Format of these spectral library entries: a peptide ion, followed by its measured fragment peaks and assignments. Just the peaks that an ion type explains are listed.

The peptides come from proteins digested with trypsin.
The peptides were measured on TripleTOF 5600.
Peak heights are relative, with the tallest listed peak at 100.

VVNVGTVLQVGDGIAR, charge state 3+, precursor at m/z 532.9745
1. 101.072	6% immonium Q
2. 158.094	5% y_1-NH3
3. 171.151	16% a_2
4. 175.121	9% y_1
5. 186.126	11% int. VN-CO
6. 199.145	13% b_2
7. 214.119	13% int. VN
8. 229.132	13% y_2-NH3
9. 240.134	15% int. VGT-H2O
10. 242.152	10% int. LQ
11. 246.159	7% y_2
12. 258.143	5% int. VGT
13. 271.143	5% int. NVG
14. 313.188	21% b_3
15. 384.261	5% a_4
16. 399.230	4% y_4-NH3
17. 408.215	6% y_8^2
18. 412.254	9% b_4
19. 416.263	59% y_4
20. 531.291	19% y_5
21. 552.315	14% b_6-H2O
22. 553.299	8% b_6-NH3
23. 570.320	9% b_6
24. 571.284	5% y_6-NH3
25. 588.313	100% y_6
26. 634.351	9% y_13-NH3^2
27. 651.382	22% b_7-H2O
28. 669.392	16% b_7
29. 687.375	69% y_7
30. 765.464	5% b_8-NH3
31. 782.475	3% b_8
32. 797.426	4% y_8-H2O
33. 798.409	21% y_8-NH3
34. 815.435	30% y_8
35. 910.549	7% b_9
36. 928.507	11% y_9
37. 1185.661	6% y_12
Estimated confidence: 99%

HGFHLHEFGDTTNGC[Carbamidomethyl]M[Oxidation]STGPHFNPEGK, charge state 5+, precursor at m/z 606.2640
1. 110.072	100% immonium H
2. 120.081	29% immonium F
3. 129.102	17% y_1-H2O
4. 130.087	11% y_1-NH3
5. 147.113	13% y_1
6. 172.072	13% int. NG
7. 251.148	16% int. HL
8. 324.148	35% b_3-H2O
9. 342.153	55% b_3
10. 429.703	23% b_7^2
11. 430.228	49% y_4
12. 451.218	17% a_4
13. 479.215	31% b_4
14. 503.229	11% b_8^2
15. 517.562	13% b_14^3
16. 542.265	15% y_10^2
17. 544.270	21% y_5
18. 564.301	39% a_5
19. 585.786	26% y_11^2
20. 589.261	40% b_10^2
21. 592.305	61% b_5
22. 602.868	15% precursor-NH3^5
23. 630.782	27% b_11-H2O^2
24. 681.303	19% b_12-H2O^2
25. 690.320	15% b_12^2
26. 691.342	21% y_6
27. 701.363	19% a_6
28. 729.364	17% b_6
29. 739.310	13% y_13^2
30. 775.841	15% b_14^2
31. 858.387	15% b_7
32. 1278.567	22% b_11
33. 1317.583	50% y_12
34. 1534.645	15% y_14
35. 1648.696	21% y_15
Estimated confidence: 99%

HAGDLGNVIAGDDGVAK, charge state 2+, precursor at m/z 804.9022
1. 110.072	1% immonium H
2. 130.089	2% y_1-NH3
3. 147.111	1% y_1
4. 209.102	6% b_2
5. 218.149	3% y_2
6. 374.234	4% y_4
7. 381.156	8% b_4
8. 489.272	3% y_5
9. 494.236	3% b_5
10. 661.308	5% y_7
11. 764.359	9% b_8
12. 877.462	3% b_9
13. 944.519	2% y_10
14. 948.496	3% b_10
15. 1115.550	3% y_12
16. 1120.529	2% b_12
17. 1228.666	1% y_13
18. 1326.635	1% y_14-NH3
19. 1400.678	3% y_15
20. 1608.800	100% precursor
Estimated confidence: 99%